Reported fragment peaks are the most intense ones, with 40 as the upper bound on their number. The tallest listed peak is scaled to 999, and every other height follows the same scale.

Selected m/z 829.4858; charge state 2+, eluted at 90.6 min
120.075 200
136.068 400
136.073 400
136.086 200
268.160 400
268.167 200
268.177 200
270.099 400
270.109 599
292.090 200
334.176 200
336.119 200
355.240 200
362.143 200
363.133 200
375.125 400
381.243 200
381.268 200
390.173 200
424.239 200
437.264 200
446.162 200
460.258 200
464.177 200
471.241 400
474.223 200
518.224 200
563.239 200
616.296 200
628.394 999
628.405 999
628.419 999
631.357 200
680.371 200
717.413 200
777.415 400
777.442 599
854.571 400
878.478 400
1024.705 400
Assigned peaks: 628.405 -> y6 | 854.571 -> y8 +LI | 336.119 -> b3 +TAM[Dioxidation] | 464.177 -> b5 +AG | 563.239 -> b6 +V | 446.162 -> b5-H2O
Top hit: TAM[Dioxidation]AGVAGILIPGLLTK
Conf.: low, 40%
Other possibilities: none of these [low, 60%]
Neutral mass: 1656.957 Da

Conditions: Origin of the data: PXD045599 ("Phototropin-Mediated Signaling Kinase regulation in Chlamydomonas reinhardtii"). The sample is from Chlamydomonas reinhardtii. The proteins underwent trypsin digestion. Spectra were acquired on TripleTOF 5600.